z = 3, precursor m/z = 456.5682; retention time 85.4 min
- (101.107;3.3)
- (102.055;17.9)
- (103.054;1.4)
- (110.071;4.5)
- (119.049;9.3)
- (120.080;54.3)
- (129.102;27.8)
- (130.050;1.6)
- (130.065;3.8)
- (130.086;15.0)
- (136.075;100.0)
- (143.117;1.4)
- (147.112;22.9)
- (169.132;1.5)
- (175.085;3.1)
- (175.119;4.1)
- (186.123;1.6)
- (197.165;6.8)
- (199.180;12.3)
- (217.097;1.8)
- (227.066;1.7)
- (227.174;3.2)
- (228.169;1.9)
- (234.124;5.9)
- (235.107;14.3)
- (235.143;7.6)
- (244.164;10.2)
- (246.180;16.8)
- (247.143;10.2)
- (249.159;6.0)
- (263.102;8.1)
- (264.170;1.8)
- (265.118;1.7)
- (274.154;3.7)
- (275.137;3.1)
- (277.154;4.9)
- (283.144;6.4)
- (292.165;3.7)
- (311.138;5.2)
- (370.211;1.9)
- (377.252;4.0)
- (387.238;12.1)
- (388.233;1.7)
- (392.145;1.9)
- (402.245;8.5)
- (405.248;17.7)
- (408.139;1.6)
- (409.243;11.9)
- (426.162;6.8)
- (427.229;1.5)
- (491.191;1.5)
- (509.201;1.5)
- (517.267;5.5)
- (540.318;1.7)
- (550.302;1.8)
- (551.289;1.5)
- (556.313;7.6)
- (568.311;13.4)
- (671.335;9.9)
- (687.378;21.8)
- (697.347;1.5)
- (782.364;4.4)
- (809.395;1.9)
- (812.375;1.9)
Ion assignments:
| m/z | ion |
|---|---|
| 101.107 | a1 |
| 102.055 | imm E |
| 120.080 | imm F |
| 129.102 | y1-H2O |
| 130.086 | y1-NH3 |
| 136.075 | imm Y |
| 147.112 | y1 |
| 228.169 | y2-H2O |
| 235.107 | internal-DF-CO |
| 246.180 | y2 |
| 249.159 | internal-YI-CO |
| 263.102 | internal-DF |
| 264.170 | a2 |
| 274.154 | b2-H2O |
| 275.137 | b2-NH3 |
| 277.154 | internal-YI |
| 283.144 | internal-FY-CO |
| 292.165 | b2 |
| 311.138 | internal-FY |
| 377.252 | a3 |
| 387.238 | b3-H2O |
| 392.145 | internal-EDF |
| 405.248 | b3 |
| 408.139 | internal-YED |
| 409.243 | y3 |
| 426.162 | internal-DFY |
| 540.318 | a4 |
| 550.302 | b4-H2O |
| 551.289 | b4-NH3 |
| 556.313 | y4 |
| 568.311 | b4 |
| 671.335 | y5 |
| 697.347 | b5 |
| 782.364 | y6-H2O |
| 812.375 | b6 |
Best candidate: KYIYEDFYVK [99%]
Modifications: none; Chemical formula: C68H94N12O18; Calculated monoisotopic mass: 1366.6809 Da; Mass error: +1.4 ppm; Intensity explained: 75%; From protein: GPR158/179 extracellular domain-containing protein (MEDL_55765, A0A8S3UBG0); Precursor neutral mass: 1366.683 Da; Residues the ladder does not order: K1-Y2

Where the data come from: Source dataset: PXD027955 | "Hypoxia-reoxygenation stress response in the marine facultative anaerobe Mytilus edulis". The sample is from Mytilus edulis. Sample conditions: material: digestive gland mitochondria; extract: phosphoprotein enrichment; treatment: normoxic control. The digesting enzyme was trypsin. Data acquired on Q Exactive.